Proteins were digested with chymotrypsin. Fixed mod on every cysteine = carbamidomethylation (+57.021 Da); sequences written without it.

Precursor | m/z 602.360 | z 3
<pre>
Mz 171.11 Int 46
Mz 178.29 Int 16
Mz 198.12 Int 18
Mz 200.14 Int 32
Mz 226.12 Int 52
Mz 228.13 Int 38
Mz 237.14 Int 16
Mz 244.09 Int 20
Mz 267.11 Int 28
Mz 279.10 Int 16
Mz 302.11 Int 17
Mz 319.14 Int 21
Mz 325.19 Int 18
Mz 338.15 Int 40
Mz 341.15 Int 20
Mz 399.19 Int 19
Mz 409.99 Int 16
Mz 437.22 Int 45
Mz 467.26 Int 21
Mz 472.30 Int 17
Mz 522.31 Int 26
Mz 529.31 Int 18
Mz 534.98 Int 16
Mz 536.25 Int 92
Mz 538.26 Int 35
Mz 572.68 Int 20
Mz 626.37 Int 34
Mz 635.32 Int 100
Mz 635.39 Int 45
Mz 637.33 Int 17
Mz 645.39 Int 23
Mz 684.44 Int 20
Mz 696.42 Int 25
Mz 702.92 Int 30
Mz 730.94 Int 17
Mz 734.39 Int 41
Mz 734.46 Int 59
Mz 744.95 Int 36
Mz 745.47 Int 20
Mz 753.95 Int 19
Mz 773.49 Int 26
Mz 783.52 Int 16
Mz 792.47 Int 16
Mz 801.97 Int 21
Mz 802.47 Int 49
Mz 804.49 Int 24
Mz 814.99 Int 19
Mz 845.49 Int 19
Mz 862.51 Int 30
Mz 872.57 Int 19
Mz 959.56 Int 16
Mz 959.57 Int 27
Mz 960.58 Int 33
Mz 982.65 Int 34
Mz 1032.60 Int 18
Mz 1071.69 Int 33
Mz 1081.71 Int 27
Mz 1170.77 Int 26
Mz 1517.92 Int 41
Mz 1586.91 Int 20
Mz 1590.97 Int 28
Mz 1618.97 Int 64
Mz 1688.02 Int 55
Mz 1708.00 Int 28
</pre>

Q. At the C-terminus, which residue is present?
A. A (alanine).

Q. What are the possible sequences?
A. PTAEHVVKAVKKSLNIA (99%)

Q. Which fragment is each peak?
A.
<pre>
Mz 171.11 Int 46 [a2]
Mz 178.29 Int 16 [?]
Mz 198.12 Int 18 [?]
Mz 200.14 Int 32 [?]
Mz 226.12 Int 52 [?]
Mz 228.13 Int 38 [?]
Mz 237.14 Int 16 [?]
Mz 244.09 Int 20 [?]
Mz 267.11 Int 28 [?]
Mz 279.10 Int 16 [?]
Mz 302.11 Int 17 [?]
Mz 319.14 Int 21 [?]
Mz 325.19 Int 18 [?]
Mz 338.15 Int 40 [internal AEH]
Mz 341.15 Int 20 [?]
Mz 399.19 Int 19 [b4]
Mz 409.99 Int 16 [?]
Mz 437.22 Int 45 [internal AEHV]
Mz 467.26 Int 21 [b9²⁺]
Mz 472.30 Int 17 [y9²⁺]
Mz 522.31 Int 26 [?]
Mz 529.31 Int 18 [?]
Mz 534.98 Int 16 [?]
Mz 536.25 Int 92 [b5]
Mz 538.26 Int 35 [?]
Mz 572.68 Int 20 [?]
Mz 626.37 Int 34 [?]
Mz 635.32 Int 100 [b6]
Mz 635.39 Int 45 [?]
Mz 637.33 Int 17 [?]
Mz 645.39 Int 23 [y6]
Mz 684.44 Int 20 [?]
Mz 696.42 Int 25 [?]
Mz 702.92 Int 30 [?]
Mz 730.94 Int 17 [?]
Mz 734.39 Int 41 [b7]
Mz 734.46 Int 59 [?]
Mz 744.95 Int 36 [b14²⁺]
Mz 745.47 Int 20 [?]
Mz 753.95 Int 19 [?]
Mz 773.49 Int 26 [y7]
Mz 783.52 Int 16 [?]
Mz 792.47 Int 16 [?]
Mz 801.97 Int 21 [b15²⁺]
Mz 802.47 Int 49 [?]
Mz 804.49 Int 24 [?]
Mz 814.99 Int 19 [?]
Mz 845.49 Int 19 [y16-H2O²⁺]
Mz 862.51 Int 30 [?]
Mz 872.57 Int 19 [y8]
Mz 959.56 Int 16 [?]
Mz 959.57 Int 27 [?]
Mz 960.58 Int 33 [?]
Mz 982.65 Int 34 [?]
Mz 1032.60 Int 18 [b10]
Mz 1071.69 Int 33 [y10]
Mz 1081.71 Int 27 [?]
Mz 1170.77 Int 26 [y11]
Mz 1517.92 Int 41 [y14-H2O]
Mz 1586.91 Int 20 [?]
Mz 1590.97 Int 28 [?]
Mz 1618.97 Int 64 [?]
Mz 1688.02 Int 55 [?]
Mz 1708.00 Int 28 [y16]
</pre>

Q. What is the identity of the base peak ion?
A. Assignment for m/z 635.32: b6, i.e. the first 6 residues (PTAEHV), charge 1+.

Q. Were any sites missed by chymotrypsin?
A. The missed-cleavage count is 1, with no cut after L14.